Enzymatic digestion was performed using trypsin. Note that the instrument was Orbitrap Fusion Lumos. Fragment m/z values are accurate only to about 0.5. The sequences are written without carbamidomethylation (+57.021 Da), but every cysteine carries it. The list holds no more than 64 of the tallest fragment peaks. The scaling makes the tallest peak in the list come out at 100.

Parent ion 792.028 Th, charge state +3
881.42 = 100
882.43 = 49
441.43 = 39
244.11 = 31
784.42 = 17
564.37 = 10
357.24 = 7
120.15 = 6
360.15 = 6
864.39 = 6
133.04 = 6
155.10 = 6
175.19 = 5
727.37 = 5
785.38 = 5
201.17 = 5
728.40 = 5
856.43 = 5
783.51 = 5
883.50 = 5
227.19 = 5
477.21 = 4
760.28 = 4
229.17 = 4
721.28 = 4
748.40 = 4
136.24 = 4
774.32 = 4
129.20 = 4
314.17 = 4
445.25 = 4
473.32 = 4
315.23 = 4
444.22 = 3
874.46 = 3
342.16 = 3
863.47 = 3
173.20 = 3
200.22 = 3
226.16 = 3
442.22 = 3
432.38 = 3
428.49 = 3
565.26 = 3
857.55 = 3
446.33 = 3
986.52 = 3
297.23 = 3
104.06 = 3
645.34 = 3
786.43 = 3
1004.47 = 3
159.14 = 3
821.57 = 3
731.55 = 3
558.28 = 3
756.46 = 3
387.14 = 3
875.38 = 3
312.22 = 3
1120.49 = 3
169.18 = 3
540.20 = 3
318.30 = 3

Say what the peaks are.
* 881.42 = y8+
* 882.43 = y8+ 13C
* 441.43 = y8++
* 244.11 = b2+
* 784.42 = y7+
* 564.37 = y5+
* 357.24 = b3+
* 120.15 = F immonium
* 864.39 = y8-NH3+
* 175.19 = y1+
* 727.37 = y6+
* 785.38 = y7+ 13C
* 477.21 = y4+
* 444.22 = b4+
* 874.46 = b8+
* 863.47 = y8-H2O+
* 226.16 = b2-H2O+
* 565.26 = y5+ 13C
* 104.06 = M immonium
* 645.34 = b6+
* 1004.47 = b9-NH3+
* 558.28 = b5+

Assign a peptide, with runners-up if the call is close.
DQLSNSQTFMGGNIPGYSSTNR (confidence 0.99)

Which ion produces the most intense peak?
m/z 881.42 = y8+; the last 8 residues (PGYSSTNR), charge 1+.

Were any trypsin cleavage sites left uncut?
None were missed.

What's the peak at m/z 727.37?
The peak at m/z 727.37 is assigned to y6+, which represents the last 6 residues (YSSTNR), charge 1+.

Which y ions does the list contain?
y1, y4, y5, y6, y7 and y8.